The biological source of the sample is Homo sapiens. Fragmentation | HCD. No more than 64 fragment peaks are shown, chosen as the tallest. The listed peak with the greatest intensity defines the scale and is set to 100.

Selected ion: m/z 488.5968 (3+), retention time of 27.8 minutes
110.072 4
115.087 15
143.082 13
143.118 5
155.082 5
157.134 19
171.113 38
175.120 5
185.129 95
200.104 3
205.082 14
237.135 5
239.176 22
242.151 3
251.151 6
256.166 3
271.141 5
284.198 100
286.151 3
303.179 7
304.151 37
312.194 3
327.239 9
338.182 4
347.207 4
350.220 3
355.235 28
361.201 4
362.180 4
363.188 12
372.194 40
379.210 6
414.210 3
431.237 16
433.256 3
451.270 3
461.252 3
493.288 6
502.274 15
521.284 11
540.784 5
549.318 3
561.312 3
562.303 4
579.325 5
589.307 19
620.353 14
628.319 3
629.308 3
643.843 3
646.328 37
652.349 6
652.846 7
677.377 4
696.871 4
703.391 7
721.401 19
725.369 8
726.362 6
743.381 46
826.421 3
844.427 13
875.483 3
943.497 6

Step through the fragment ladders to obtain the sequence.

With m/z 488.5968 and charge 3+, the precursor has a neutral mass of 1462.769 Da.

The y series is read from the C-terminus and starts from water plus a proton (19.018):
y1 175.120: +156.102 = R
y2 303.179: +128.059 = Q
y3 431.237: +128.058 = Q
y4 502.274: +71.037 = A
y5 589.307: +87.033 = S
y6 646.328: +57.021 = G
y7 743.381: +97.053 = P
y8 844.427: +101.046 = T
y9 943.497: +99.070 = V
Gap between the last y ion and the whole peptide (MH+): 520.28 = a gap (residues unknown)

b series, N-terminal residue first, counted from a proton (1.007):
b2 143.082: +142.075 = tentatively A + A
b3 271.141: +128.059 = Q
b5 521.284: +250.143 = a gap that fits H + L/I (order open)
b6 620.353: +99.069 = V
b7 721.401: +101.048 = T
b9 875.483: +154.082 = a gap that fits G + P (order open)

These steps get as far as {142.075}Q{250.143}VTPGSAQQR, leaving the gaps open.

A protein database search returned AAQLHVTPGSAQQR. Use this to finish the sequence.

- AA: calculated 142.074, observed 142.075
- LH: calculated 250.143, observed 250.143
Calculated mass 1462.764 Da; observed 1462.769 Da.

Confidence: 99%
Fragment matches: 110.072 immonium H, 115.087 a2, 143.082 b2, 155.082 int PG, 175.120 y1, 200.104 int AQ, 237.135 int HV, 242.151 int QL, 251.151 int LH, 271.141 b3, 286.151 y2-NH3, 303.179 y2, 338.182 int HVT, 350.220 int LHV, 361.201 b7(2+), 363.188 y7-H2O(2+), 372.194 y7(2+), 379.210 int QLH, 414.210 y3-NH3, 431.237 y3, 451.270 int LHVT, 493.288 a5, 502.274 y4, 521.284 b5, 540.784 y10(2+), 589.307 y5, 620.353 b6, 628.319 y6-H2O, 629.308 y6-NH3, 646.328 y6, 652.349 y12-H2O(2+), 652.846 y12-NH3(2+), 696.871 y13(2+), 703.391 b7-H2O, 721.401 b7, 725.369 y7-H2O, 726.362 y7-NH3, 743.381 y7, 826.421 y8-H2O, 844.427 y8, 875.483 b9, 943.497 y9